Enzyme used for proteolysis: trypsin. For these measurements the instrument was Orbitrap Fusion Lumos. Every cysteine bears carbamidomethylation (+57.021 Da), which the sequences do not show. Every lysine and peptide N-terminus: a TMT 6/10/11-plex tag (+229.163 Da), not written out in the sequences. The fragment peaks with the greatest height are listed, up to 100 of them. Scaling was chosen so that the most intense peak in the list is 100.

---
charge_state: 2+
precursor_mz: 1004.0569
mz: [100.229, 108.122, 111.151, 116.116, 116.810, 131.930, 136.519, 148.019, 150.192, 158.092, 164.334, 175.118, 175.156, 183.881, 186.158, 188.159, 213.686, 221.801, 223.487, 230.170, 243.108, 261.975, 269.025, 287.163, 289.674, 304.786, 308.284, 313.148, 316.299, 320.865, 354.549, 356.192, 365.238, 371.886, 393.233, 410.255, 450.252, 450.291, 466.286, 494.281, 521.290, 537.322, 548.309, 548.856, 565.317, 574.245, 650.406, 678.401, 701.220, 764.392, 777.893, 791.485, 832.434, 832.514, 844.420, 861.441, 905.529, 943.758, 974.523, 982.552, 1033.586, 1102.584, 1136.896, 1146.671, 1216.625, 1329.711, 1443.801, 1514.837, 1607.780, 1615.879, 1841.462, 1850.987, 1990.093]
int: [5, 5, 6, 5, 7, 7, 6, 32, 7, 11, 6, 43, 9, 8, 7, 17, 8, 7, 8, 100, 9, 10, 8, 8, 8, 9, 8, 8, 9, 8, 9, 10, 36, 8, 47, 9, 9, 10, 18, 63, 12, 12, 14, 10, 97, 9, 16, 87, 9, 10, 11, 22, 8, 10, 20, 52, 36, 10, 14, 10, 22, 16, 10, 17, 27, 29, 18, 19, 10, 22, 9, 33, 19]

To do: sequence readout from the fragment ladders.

The neutral mass of the precursor (m/z 1004.0569, 2+) is 2006.099 Da.

y ions: C-terminus first, starting mass water plus a proton (19.018):
y1 175.118: +156.100 = R
y? 764.392: +589.274 = a gap that this step does not resolve
y? 861.441: +97.049 = P
y? 974.523: +113.082 = L/I
y? 1102.584: +128.061 = Q
y? 1216.625: +114.041 = N
y? 1329.711: +113.086 = L/I
How far from the last y ion to MH+? 677.40 = a gap that this step does not resolve

In the b series, reading runs from the N-terminus and begins at a proton (1.007):
b1 393.233: +392.226 = Y with the terminal +229.16
b2 494.281: +101.048 = T
b3 565.317: +71.036 = A
b4 678.401: +113.084 = L/I
b5 791.485: +113.084 = L/I
b6 905.529: +114.044 = N
b7 1033.586: +128.057 = Q
b8 1146.671: +113.085 = L/I

The steps fix YTALLNQLP<gap 589.274>R, where a mass stands for residues that they leave open. L stands for leucine or isoleucine, which have the same mass.

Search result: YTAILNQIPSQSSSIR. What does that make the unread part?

SQSSSI accounts for the 589.274 gap (calc. 589.271).
Its calculated mass is 2006.100 Da, and the precursor gives 2006.099.

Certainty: 0.99
Ions assigned: y(1) = 175.118, y(7) = 764.392, y(8) = 861.441, y(9) = 974.523, y(10) = 1102.584, y(11) = 1216.625, y(12) = 1329.711, b(1) = 393.233, b(2) = 494.281, b(3) = 565.317, b(4) = 678.401, b(5) = 791.485, b(6) = 905.529, b(7) = 1033.586, b(8) = 1146.671, y(1)-NH3 = 158.092, y(8)-NH3 = 844.420, a(1) = 365.238, a(2) = 466.286, a(3) = 537.322, a(4) = 650.406, NQ internal = 243.108, PSQ internal = 313.148, LNQ internal = 356.192, PSQSSS internal = 574.245, cleaved tag = 230.170